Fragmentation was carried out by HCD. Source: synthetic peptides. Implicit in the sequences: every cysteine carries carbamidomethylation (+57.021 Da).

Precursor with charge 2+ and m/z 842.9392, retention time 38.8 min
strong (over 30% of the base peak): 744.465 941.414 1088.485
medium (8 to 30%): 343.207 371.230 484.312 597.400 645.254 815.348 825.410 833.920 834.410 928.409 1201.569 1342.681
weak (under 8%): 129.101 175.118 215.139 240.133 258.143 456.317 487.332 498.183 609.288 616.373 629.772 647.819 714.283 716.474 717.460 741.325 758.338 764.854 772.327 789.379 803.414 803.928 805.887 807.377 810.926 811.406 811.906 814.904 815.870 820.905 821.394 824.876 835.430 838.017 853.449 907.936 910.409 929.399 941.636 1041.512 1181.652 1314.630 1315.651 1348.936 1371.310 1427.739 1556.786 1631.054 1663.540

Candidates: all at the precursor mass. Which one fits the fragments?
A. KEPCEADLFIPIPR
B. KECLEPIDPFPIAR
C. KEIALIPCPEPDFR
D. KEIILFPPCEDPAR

Chosen: D (KEIILFPPCEDPAR).

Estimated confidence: 0.99
Marked peaks:
175.118,y1
343.207,y3
941.414,y8
1088.485,y9
1201.569,y10
1314.630,y11
1427.739,y12
1556.786,y13
258.143,b2
371.230,b3
484.312,b4
597.400,b5
744.465,b6
1342.681,b11
240.133,b2-H2O
456.317,a4
716.474,a6
833.920,parent-H2O^2
487.332,internal-IILF